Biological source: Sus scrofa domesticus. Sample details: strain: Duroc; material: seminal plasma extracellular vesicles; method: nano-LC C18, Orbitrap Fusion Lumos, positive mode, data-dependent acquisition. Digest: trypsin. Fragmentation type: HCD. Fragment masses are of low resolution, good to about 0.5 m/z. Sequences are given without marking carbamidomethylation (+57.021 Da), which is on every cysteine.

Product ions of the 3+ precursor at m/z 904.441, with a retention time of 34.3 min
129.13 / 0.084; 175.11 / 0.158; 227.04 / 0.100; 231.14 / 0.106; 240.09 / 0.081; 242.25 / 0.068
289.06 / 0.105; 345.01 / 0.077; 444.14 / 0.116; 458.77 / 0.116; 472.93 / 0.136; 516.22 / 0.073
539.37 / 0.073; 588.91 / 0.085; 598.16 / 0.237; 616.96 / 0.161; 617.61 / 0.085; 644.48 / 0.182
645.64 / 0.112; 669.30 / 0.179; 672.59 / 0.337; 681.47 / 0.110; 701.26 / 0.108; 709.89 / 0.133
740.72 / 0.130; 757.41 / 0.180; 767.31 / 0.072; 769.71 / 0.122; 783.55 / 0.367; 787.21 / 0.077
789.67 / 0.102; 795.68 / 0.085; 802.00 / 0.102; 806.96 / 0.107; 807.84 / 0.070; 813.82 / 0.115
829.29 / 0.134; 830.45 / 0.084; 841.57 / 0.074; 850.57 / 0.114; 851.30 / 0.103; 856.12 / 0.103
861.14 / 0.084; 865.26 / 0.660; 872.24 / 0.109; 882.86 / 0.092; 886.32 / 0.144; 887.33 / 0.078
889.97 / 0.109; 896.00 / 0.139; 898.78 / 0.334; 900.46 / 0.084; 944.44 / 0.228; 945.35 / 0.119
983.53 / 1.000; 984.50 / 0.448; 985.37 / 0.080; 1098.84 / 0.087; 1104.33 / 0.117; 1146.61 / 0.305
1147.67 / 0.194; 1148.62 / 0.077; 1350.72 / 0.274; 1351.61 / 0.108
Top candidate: TGDRITYHCKEGFYPEIQGNVAR
Match probability: 99%
Modifications: only the fixed ones
Elemental formula: C118H179N35O37S
Share of listed intensity explained: 58%
Bonds covered: 9 of 22
Residues the ladder does not order: T1-H8, C9-K10, P15-E16, I17-Q18, G19-A22
Fragment ions: {"y1": 175.11, "b8++": 472.93, "y5": 516.22, "b10++": 616.96, "y6 or b6": 644.48, "b11-H2O++": 672.59, "b11++": 681.47, "b12++": 709.89, "y13++": 740.72, "y7": 757.41, "b13++": 783.55, "b14-H2O++": 856.12, "b14++": 865.26, "precursor-H2O+++": 898.78, "b8": 944.44, "b8 isotope": 945.35, "y9": 983.53, "y9 isotope": 984.50, "b18++": 1098.84, "y10": 1146.61, "y10 isotope": 1147.67, "y12": 1350.72, "y12 isotope": 1351.61}